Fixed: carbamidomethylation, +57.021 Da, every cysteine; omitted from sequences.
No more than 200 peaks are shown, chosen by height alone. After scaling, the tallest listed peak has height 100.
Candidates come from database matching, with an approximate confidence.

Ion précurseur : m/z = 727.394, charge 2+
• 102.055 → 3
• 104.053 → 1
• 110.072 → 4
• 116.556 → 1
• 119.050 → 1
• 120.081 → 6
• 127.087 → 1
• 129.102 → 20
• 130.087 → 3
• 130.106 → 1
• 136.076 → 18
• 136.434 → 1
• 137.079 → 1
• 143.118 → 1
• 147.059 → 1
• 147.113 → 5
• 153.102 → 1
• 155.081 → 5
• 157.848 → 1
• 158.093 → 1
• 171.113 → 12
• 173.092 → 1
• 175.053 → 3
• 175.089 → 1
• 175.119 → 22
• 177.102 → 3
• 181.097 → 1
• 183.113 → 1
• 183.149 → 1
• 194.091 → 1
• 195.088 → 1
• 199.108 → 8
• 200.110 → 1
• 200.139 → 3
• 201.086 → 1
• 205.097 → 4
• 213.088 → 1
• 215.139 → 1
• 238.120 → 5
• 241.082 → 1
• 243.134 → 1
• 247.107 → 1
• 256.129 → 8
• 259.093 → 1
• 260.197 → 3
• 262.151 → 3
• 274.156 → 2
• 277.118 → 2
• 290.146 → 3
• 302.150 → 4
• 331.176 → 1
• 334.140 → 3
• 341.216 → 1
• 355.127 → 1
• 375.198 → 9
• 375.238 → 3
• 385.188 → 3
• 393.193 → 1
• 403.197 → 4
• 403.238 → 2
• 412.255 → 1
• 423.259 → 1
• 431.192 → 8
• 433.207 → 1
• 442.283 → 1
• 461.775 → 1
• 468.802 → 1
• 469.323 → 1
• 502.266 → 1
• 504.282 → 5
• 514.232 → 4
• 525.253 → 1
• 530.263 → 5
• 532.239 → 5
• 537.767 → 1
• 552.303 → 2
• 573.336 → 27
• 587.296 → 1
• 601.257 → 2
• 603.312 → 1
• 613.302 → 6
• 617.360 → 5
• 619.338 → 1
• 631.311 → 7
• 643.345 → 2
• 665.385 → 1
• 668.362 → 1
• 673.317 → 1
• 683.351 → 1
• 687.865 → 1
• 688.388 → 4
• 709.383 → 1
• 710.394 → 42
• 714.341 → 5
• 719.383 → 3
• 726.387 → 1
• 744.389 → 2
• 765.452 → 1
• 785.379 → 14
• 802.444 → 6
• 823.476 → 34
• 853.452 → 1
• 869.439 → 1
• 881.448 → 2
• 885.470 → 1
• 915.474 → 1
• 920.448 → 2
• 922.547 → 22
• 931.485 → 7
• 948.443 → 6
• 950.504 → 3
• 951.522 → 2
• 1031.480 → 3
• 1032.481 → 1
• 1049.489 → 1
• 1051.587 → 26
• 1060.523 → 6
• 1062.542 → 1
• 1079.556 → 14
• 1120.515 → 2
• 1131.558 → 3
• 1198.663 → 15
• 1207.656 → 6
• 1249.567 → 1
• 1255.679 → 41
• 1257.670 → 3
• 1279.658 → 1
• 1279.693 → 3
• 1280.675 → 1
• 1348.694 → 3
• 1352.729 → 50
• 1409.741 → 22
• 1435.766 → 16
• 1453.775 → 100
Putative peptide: TPGFEVIHGLLDR
Confidence: secure, 99%
Elemental formula: C66H104N18O19
Calculated monoisotopic mass: 1452.7725 Da
Matched intensity: 66%
Cleavages seen: 10 of 12
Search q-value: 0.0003
Species: Nematostella vectensis
Stretches of unproven order: G9-L11
Labelled peaks: 102.055 = immonium E, 110.072 = immonium H, 120.081 = immonium F, 127.087 = int(PG-CO), 155.081 = int(PG), 158.093 = y1-NH3+, 171.113 = a2+, 175.119 = y1+, 177.102 = int(GF-CO), 181.097 = b2-H2O+, 195.088 = int(HG), 199.108 = b2+, 200.110 = b2+ isotope, 205.097 = int(GF), 238.120 = b3-H2O+, 256.129 = b3+, 277.118 = int(FE), 290.146 = y2+, 302.150 = int(PGF), 334.140 = int(GFE), 385.188 = b4-H2O+, 403.197 = b4+, 403.238 = y7-H2O++, 431.192 = int(PGFE), 433.207 = int(GFEV), 461.775 = y8++, 514.232 = b5-H2O+, 530.263 = int(PGFEV), 532.239 = b5+, 573.336 = y5+, 603.312 = a6+, 613.302 = b6-H2O+, 619.338 = y11-H2O++, 631.311 = b6+, 643.345 = int(PGFEVI), 668.362 = y12-NH3++, 710.394 = y6+, 744.389 = b7+, 823.476 = y7+, 853.452 = a8+, 881.448 = b8+, 922.547 = y8+, 1051.587 = y9+, 1198.663 = y10+, 1255.679 = y11+, 1279.658 = b12+, 1352.729 = y12+, 1453.775 = precursor+

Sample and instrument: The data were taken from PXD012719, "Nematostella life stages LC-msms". Organism of origin: Nematostella vectensis. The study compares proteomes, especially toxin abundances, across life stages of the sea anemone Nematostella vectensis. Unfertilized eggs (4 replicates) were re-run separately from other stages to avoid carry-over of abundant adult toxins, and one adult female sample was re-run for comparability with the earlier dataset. Digestion of the proteins employed trypsin. Measurements were performed with Q Exactive as the instrument. Note that fragments of known charge are reported as if singly charged.